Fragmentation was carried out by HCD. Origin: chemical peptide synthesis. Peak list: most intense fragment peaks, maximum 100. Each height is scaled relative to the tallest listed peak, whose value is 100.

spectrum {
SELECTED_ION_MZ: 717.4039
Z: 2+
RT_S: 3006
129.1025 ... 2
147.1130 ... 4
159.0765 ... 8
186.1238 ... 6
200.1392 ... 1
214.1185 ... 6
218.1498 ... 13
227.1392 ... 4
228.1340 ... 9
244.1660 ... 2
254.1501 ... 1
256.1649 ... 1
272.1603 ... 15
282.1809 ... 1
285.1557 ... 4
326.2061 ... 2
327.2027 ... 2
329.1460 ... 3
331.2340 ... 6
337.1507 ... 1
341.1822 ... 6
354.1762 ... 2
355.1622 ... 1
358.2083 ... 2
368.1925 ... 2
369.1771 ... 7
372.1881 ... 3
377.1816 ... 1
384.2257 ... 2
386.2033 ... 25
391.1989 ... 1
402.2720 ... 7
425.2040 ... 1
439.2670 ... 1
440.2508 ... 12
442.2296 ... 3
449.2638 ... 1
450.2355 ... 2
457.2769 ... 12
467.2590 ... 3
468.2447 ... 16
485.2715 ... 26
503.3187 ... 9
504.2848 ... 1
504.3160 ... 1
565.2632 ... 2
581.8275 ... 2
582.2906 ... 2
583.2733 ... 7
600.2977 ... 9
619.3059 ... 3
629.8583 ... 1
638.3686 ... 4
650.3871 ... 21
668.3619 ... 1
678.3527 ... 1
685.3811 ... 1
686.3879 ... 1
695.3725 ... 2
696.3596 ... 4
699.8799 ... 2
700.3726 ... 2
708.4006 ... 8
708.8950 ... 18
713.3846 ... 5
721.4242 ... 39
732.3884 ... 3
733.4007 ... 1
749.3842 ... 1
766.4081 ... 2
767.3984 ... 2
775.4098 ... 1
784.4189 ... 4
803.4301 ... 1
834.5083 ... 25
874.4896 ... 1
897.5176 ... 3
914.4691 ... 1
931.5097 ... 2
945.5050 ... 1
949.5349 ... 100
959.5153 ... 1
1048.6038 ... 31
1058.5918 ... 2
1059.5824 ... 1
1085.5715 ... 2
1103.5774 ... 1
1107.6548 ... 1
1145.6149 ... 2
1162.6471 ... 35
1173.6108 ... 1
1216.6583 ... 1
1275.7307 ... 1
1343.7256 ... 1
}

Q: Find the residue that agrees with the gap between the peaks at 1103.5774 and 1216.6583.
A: The gap equals 113.0809 and corresponds to leucine or isoleucine (L/I), which has a residue mass of 113.0841.

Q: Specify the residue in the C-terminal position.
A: It is lysine (K).

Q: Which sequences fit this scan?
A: TGLNVDLAFTAIAK, almost certain

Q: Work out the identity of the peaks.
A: 129.1025 y1-H2O, 147.1130 y1, 159.0765 b2, 186.1238 internal NV-CO, 200.1392 y2-H2O, 214.1185 internal NV, 218.1498 y2, 228.1340 internal LN, 244.1660 a3, 254.1501 b3-H2O, 256.1649 internal AIA, 272.1603 b3, 285.1557 internal GLN, 327.2027 internal LNV, 329.1460 internal NVD, 331.2340 y3, 358.2083 a4, 368.1925 b4-H2O, 369.1771 b4-NH3, 384.2257 internal GLNV, 386.2033 b4, 391.1989 internal AFTA, 402.2720 y4, 442.2296 internal LNVD, 457.2769 a5, 467.2590 b5-H2O, 468.2447 b5-NH3, 485.2715 b5, 503.3187 y5, 581.8275 y11^2+, 582.2906 b6-H2O, 583.2733 b6-NH3, 600.2977 b6, 629.8583 y12-NH3^2+, 638.3686 y12^2+, 650.3871 y6, 695.3725 b7-H2O, 696.3596 b7-NH3, 708.4006 prec-H2O^2+, 708.8950 prec-NH3^2+, 713.3846 b7, 721.4242 y7, 766.4081 b8-H2O, 767.3984 b8-NH3, 784.4189 b8, 834.5083 y8, 914.4691 b9-NH3, 949.5349 y9, 1048.6038 y10, 1085.5715 b11-H2O, 1103.5774 b11, 1145.6149 y11-NH3, 1162.6471 y11, 1216.6583 b12, 1275.7307 y12

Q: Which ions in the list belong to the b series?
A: b2, b3, b4, b5, b6, b7, b8, b11 and b12.

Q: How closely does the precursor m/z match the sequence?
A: Referenced to the computed m/z of 717.4036, the error is +0.5 ppm.

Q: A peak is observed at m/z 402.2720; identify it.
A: The peak at m/z 402.2720 is assigned to y4, which represents the last 4 residues (AIAK), charge 1+.